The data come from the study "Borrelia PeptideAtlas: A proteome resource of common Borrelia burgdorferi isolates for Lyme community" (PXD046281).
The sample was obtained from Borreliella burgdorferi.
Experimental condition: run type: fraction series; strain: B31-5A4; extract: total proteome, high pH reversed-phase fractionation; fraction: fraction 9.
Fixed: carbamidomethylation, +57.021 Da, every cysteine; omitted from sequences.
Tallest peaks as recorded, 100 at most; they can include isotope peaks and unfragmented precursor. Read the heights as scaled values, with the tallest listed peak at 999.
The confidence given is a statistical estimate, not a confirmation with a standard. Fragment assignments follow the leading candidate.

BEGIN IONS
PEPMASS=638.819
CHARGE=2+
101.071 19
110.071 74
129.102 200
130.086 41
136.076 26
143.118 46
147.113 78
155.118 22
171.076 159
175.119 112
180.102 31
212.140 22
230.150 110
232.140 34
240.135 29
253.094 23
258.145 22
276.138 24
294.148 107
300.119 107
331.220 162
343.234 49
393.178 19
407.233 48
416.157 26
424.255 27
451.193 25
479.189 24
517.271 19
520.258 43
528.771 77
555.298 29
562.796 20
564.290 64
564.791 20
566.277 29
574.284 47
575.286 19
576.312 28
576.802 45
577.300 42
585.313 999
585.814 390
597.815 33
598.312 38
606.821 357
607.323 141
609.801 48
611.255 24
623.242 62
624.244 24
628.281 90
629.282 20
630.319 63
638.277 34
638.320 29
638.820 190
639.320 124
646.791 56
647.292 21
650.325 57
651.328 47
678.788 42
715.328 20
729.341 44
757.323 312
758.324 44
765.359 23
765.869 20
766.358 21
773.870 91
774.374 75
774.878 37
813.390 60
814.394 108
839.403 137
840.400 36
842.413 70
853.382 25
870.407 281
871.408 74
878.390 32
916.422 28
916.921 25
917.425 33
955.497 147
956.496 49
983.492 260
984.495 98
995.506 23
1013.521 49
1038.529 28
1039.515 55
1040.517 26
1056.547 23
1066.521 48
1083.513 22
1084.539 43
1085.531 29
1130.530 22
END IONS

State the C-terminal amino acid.
It is lysine (K).

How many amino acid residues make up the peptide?
It has 10 residues.

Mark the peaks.
y1 +K at 147.113; y2 +M[Oxidation] at 294.148; y3 +L at 407.233; b5 at 628.281; b6 +E at 757.323; b7 +I at 870.407; b8 +L at 983.492; b9 +M[Oxidation] at 1130.530; y1-H2O at 129.102; y1-NH3 at 130.086; y2-CH4SO at 230.150; y2-H2O at 276.138; y3-CH4SO at 343.234; y9-CH4SO at 1056.547; b5-NH3 at 611.255; b7-NH3 at 853.382; b9-CH4SO at 1066.521; a7 at 842.413; a8 at 955.497; precursor-CH4SO(2+) at 606.821; precursor(2+) at 638.820; imm Q at 101.071; precursor-CH4SO(2+) iso1 at 607.323; b5 iso1 at 629.282; precursor(2+) iso1 at 639.320; b6 iso1 at 758.324; b7 iso1 at 871.408; a8 iso1 at 956.496; b8 iso1 at 984.495

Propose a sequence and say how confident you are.
RNNQDEILM[Oxidation]K (very high)

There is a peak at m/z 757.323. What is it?
m/z 757.323 is assigned as b6, that is, the first 6 residues (RNNQDE), charge 1+.

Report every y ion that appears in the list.
y1, y2 and y3.